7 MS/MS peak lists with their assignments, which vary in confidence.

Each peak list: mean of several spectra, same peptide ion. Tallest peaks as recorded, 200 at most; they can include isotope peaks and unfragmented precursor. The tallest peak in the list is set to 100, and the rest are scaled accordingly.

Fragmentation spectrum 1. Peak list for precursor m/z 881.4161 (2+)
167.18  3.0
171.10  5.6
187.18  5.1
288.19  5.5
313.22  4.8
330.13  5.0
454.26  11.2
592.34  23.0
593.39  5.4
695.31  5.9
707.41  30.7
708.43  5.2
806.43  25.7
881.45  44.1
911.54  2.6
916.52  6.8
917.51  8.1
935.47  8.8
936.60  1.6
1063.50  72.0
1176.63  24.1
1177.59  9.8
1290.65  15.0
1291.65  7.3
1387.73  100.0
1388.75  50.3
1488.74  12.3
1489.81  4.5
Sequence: SSVTPNIEQVDDQSSR
Chance of being right: 99%
What each peak is: b5-H2O 454.26 | y5 592.34 | y5 iso1 593.39 | y6 707.41 | y6 iso1 708.43 | y7 806.43 | y8-H2O 916.52 | y8-NH3 917.51 | y9 1063.50 | y10 1176.63 | y10 iso1 1177.59 | y11 1290.65 | y11 iso1 1291.65 | y12 1387.73 | y12 iso1 1388.75 | y13 1488.74 | y13 iso1 1489.81

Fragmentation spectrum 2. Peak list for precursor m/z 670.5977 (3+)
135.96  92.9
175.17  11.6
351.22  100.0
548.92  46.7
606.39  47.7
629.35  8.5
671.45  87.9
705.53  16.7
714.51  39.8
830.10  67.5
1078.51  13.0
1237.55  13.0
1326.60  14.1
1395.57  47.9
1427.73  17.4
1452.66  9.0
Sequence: TYSAC(+57.02)TDDGC(+57.02)RC(+57.02)PDGFK
Chance of being right: 90%
What each peak is: imm. Y 135.96 | y3 351.22 | y9++ 548.92 | y10++ 606.39 | y12-H2O++ or y6-H2O 705.53 | y12++ 714.51 | y14++ 830.10 | y9-H2O 1078.51 | y11 1326.60 | y12 1427.73

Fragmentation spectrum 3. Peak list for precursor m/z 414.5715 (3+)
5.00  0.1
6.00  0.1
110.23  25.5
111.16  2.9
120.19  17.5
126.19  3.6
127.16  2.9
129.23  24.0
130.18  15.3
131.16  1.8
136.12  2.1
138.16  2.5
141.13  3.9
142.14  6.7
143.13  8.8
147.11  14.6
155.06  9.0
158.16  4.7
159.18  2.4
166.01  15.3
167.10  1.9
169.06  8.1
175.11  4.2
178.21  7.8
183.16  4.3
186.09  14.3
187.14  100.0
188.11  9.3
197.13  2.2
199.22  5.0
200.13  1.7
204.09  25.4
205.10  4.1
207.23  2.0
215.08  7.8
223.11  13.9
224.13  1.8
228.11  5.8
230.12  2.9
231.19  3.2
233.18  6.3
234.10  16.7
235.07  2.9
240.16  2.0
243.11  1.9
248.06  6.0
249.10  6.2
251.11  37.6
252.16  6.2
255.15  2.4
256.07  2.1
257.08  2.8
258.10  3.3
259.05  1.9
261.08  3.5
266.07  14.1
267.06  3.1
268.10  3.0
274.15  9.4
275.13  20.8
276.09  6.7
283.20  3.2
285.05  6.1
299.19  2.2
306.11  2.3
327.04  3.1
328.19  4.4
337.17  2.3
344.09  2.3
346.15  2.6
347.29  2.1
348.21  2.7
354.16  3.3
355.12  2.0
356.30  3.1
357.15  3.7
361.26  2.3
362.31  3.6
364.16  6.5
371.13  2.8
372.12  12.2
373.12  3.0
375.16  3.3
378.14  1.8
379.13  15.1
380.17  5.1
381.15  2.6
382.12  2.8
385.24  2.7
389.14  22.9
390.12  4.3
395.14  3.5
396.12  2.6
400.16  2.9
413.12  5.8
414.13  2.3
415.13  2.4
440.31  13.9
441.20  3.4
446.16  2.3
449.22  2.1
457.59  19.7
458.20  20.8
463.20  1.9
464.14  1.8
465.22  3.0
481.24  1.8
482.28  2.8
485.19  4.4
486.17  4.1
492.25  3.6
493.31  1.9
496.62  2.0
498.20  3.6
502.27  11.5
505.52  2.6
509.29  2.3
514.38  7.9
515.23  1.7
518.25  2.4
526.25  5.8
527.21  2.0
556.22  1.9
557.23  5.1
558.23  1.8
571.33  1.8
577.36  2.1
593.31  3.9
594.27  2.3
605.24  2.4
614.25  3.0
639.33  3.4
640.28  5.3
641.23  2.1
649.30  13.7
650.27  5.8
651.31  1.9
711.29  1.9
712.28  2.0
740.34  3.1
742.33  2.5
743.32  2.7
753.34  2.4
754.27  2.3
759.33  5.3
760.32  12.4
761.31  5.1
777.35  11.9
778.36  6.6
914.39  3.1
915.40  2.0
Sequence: TLLHQFLNAGK
Chance of being right: 99%
What each peak is: y1 147.11 | y2-H2O 186.09 | a2 187.14 | b2-H2O 197.13 | y2 204.09 | b2 215.08 | y3 275.13 | b3 328.19 | y4-NH3 372.12 | y4-NH3 iso1 373.12 | y4 389.14 | y4 iso1 390.12 | y8++ 458.20 | b4 465.22 | y5 502.27 | b5 593.31 | y6 649.30 | y6 iso1 650.27 | b6 740.34 | y7-NH3 760.32 | y7-NH3 iso1 761.31 | y7 777.35 | y7 iso1 778.36 | y8 914.39 | y8 iso1 915.40

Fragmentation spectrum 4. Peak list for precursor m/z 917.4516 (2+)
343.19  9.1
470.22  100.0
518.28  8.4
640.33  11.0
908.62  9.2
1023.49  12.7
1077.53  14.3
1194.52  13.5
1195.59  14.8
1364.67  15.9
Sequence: TWNDFFFHVVAPPEK
Chance of being right: 60%
Other candidates: other (40%)
What each peak is: y4 470.22 | y6 640.33 | precursor-H2O++ 908.62 | y9 1023.49 | b8-H2O 1077.53 | b9 1194.52 | b11 1364.67

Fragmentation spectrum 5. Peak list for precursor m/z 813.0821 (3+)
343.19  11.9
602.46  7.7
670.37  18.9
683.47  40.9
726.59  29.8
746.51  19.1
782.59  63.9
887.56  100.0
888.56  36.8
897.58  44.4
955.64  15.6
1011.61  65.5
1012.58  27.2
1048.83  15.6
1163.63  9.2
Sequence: RGLVDAAVDGGPEDVVAAAVAEAER
Chance of being right: 90%
What each peak is: b7 683.47 | b15++ 726.59 | b8 782.59 | y9 887.56 | y9 iso1 888.56 | b9 897.58 | b11 1011.61 | b11 iso1 1012.58

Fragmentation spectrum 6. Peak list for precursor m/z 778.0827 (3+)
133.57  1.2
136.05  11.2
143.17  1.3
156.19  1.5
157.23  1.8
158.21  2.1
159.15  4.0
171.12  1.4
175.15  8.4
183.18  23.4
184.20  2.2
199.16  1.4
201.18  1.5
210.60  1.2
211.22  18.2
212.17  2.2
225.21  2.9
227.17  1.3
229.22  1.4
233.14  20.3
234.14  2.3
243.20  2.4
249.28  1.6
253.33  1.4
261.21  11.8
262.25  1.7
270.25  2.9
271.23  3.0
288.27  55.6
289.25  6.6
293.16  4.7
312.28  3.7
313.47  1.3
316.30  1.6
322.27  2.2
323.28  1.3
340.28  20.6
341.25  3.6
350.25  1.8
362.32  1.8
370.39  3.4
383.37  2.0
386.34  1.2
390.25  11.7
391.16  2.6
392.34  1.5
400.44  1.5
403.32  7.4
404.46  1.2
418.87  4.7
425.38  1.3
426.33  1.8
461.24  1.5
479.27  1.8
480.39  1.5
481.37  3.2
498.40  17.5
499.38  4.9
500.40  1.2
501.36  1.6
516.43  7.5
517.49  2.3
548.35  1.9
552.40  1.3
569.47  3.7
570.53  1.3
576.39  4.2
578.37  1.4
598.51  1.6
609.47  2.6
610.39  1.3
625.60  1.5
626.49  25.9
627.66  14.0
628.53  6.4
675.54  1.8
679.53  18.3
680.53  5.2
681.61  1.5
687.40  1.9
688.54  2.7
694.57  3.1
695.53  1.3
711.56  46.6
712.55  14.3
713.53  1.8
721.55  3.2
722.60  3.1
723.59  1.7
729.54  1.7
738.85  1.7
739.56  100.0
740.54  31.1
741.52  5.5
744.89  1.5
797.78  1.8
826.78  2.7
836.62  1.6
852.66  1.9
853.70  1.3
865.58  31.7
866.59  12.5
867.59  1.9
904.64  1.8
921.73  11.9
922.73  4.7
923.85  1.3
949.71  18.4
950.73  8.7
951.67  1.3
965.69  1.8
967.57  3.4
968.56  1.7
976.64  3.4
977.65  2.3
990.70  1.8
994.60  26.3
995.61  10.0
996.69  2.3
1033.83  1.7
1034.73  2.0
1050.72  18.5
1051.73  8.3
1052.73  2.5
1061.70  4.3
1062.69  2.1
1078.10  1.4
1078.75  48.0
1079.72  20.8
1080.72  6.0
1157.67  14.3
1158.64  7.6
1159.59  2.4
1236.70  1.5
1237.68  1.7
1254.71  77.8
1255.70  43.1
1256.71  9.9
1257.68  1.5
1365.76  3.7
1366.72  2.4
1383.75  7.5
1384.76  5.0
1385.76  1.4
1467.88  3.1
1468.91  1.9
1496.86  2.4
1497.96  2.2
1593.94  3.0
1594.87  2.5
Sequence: RILDAGLPLEPYEWYLDLR
Chance of being right: 99%
What each peak is: y1-NH3 158.21 | imm. W 159.15 | y1 175.15 | y2-NH3 271.23 | y2 288.27 | y5++ 340.28 | b7++ 370.39 | y3 403.32 | y3 iso1 404.46 | b8++ 418.87 | b4-NH3 481.37 | b4 498.40 | y4 516.43 | y4 iso1 517.49 | b5 569.47 | b5 iso1 570.53 | b6-NH3 609.47 | b6-NH3 iso1 610.39 | b6 626.49 | b6 iso1 627.66 | y5 679.53 | y5 iso1 680.53 | a7 711.56 | b7-H2O 721.55 | b7 739.56 | b7 iso1 740.54 | y6 865.58 | y6 iso1 866.59 | a9 921.73 | b9 949.71 | b9 iso1 950.73 | y7-H2O 976.64 | y7 994.60 | y7 iso1 995.61 | a10 1050.72 | b10-NH3 1061.70 | b10-NH3 iso1 1062.69 | b10 1078.75 | y8 1157.67 | y8 iso1 1158.64 | y9 1254.71 | y9 iso1 1255.70 | y10-H2O 1365.76 | y10 1383.75 | y10 iso1 1384.76 | b13 1467.88 | b13 iso1 1468.91 | y11 1496.86 | y11 iso1 1497.96 | y12 1593.94 | y12 iso1 1594.87

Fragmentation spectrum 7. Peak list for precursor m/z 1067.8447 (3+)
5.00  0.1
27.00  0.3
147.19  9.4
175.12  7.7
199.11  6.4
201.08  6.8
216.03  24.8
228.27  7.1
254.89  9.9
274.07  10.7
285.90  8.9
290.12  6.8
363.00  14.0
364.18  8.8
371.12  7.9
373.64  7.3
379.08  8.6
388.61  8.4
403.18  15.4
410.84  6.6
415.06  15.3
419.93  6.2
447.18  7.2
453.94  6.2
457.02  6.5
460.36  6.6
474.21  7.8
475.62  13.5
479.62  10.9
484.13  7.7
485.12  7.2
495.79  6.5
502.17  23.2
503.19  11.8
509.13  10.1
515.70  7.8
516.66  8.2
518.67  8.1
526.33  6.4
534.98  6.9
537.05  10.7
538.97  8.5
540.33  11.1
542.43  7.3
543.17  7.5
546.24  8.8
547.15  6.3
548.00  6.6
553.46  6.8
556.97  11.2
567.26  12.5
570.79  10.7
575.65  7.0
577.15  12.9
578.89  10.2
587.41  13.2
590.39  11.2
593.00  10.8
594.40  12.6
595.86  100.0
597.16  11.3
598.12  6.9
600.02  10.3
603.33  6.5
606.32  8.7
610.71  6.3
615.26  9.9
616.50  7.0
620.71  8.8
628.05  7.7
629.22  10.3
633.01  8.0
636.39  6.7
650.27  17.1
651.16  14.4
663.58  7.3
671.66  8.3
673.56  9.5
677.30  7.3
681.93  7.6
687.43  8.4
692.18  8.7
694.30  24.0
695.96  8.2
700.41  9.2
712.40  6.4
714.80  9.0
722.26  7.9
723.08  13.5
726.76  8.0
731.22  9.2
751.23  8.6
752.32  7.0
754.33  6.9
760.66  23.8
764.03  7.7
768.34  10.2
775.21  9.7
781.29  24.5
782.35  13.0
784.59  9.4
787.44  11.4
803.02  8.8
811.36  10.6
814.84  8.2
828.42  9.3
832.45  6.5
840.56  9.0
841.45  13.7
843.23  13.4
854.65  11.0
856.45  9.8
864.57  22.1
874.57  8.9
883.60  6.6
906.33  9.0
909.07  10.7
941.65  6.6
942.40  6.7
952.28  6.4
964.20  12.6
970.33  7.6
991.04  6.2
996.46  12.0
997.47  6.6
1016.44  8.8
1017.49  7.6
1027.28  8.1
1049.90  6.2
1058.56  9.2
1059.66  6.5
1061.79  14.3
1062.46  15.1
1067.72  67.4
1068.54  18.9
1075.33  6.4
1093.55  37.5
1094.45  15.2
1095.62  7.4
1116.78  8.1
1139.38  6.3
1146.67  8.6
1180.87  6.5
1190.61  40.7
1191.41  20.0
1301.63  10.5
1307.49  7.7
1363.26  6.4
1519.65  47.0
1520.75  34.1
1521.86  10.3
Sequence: SQFILN(+0.98)HEGLQQVDASDQPPSQSPGHLDR
Chance of being right: 75%
Other candidates: SQ(+0.98)FILNHEGLQQVDASDQPPSQSPGHLDR (15%)
What each peak is (first sequence): y1 175.12 | b2-NH3 199.11 | b2 216.03 | y2 290.12 | b3 363.00 | y3 403.18 | y4 540.33 | b10++ 570.79 | y11++ 595.86 | y5 597.16 | y6-NH3 677.30 | y6 694.30 | y7 781.29 | y7 iso1 782.35 | b7 or b15++ 841.45 | b8 970.33 | y9 996.46 | y9 iso1 997.47 | b9 1027.28 | y10 1093.55 | y10 iso1 1094.45 | y21++ 1116.78 | y11 1190.61 | y11 iso1 1191.41 | y12-NH3 1301.63

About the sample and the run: This one is from Zea mays. For these spectra the fragmentation method was HCD. Fragments were measured at unit resolution, so match them within 0.5 m/z.